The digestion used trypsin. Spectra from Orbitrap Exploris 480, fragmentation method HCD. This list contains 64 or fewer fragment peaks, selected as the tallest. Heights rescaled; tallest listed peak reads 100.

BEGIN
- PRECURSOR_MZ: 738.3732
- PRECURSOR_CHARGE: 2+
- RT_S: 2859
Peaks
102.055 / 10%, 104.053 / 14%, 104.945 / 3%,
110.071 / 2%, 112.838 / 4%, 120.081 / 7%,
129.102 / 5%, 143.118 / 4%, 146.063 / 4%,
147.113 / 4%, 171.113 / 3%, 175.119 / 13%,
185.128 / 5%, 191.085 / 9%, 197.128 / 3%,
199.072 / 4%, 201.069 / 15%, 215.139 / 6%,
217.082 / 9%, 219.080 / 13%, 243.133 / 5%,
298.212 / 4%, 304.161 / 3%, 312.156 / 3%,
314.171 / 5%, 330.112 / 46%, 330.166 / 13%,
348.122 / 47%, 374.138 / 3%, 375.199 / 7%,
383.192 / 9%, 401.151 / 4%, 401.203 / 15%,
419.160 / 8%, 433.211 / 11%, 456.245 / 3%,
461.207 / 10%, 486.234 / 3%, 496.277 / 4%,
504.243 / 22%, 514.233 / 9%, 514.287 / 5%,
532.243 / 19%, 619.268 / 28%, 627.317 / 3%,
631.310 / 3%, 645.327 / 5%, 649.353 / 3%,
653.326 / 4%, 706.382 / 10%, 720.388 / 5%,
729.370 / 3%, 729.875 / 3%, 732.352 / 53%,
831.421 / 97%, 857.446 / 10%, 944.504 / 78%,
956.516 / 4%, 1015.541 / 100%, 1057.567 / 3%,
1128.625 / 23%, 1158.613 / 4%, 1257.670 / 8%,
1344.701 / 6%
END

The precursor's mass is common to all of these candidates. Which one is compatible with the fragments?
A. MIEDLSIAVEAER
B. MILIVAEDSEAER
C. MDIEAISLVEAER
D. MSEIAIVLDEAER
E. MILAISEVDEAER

(D)
b and y ions matched in the spectrum: 5 for A, 5 for B, 5 for C, 17 for D and 6 for E.

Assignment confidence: near certain, 99%
Peaks accounted for:
ion	m/z
y9	1015.54
y7	831.42
y8	944.50
y6	732.35
b3	348.12
b3-H2O	330.11
y5	619.27
y10	1128.63
y4	504.24
b5	532.24
SEIA internal	401.20
b2-H2O	201.07
imm M	104.05
y1	175.12
b2	219.08
SEI internal	330.17
a4	433.21
b4	461.21
imm E	102.06
SE internal	217.08
b5-H2O	514.23
a2	191.09
y11	1257.67
y3	375.20
EI-CO internal	215.14
y12	1344.70
IA internal	185.13
EIA internal	314.17
b6	645.33
EI internal	243.13
SE-H2O internal	199.07
IAI internal	298.21
precursor-H2O++ isotope	729.88
SEI-H2O internal	312.16
b6-H2O	627.32
precursor-H2O++	729.37
y2	304.16
y4-H2O	486.23